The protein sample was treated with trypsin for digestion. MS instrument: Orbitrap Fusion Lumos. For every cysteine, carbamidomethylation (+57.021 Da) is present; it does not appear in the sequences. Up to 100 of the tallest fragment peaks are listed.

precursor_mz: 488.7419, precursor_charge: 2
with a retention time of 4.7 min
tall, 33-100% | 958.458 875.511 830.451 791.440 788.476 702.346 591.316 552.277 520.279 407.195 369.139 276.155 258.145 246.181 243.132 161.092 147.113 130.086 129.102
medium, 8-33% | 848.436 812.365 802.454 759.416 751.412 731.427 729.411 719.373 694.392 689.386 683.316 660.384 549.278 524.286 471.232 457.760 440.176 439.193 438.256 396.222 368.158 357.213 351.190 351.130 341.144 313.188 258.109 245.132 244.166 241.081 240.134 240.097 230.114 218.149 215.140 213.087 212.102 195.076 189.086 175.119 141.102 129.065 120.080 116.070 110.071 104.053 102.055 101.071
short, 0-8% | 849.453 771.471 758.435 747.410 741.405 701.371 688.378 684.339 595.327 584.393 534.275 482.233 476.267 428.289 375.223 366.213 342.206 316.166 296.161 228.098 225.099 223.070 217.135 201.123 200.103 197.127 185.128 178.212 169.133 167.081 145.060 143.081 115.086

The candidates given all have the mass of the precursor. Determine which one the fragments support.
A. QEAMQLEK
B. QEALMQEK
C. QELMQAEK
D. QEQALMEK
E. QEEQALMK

Final answer: D, QEQALMEK. Totals of matched b and y ions: 4 for A, 4 for B, 4 for C, 8 for D and 3 for E.

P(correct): 99%
Explained peaks: 147.113 = y1, 276.155 = y2, 407.195 = y3, 520.279 = y4, 591.316 = y5, 296.161 = y5^2, 719.373 = y6, 258.109 = b2, 129.102 = y1-18, 130.086 = y1-17, 258.145 = y2-18, 701.371 = y6-18, 702.346 = y6-17, 351.190 = y6-18^2, 240.097 = b2-18, 241.081 = b2-17, 368.158 = b3-18, 369.139 = b3-17, 439.193 = b4-18, 440.176 = b4-17, 552.277 = b5-18, 683.316 = b6-18, 812.365 = b7-18, 101.071 = a1, 230.114 = a2, 185.128 = internal AL, 200.103 = internal QA, 217.135 = internal LM-28, 245.132 = internal LM, 313.188 = internal QAL, 316.166 = internal ALM, 102.055 = Imm-E, 104.053 = Imm-M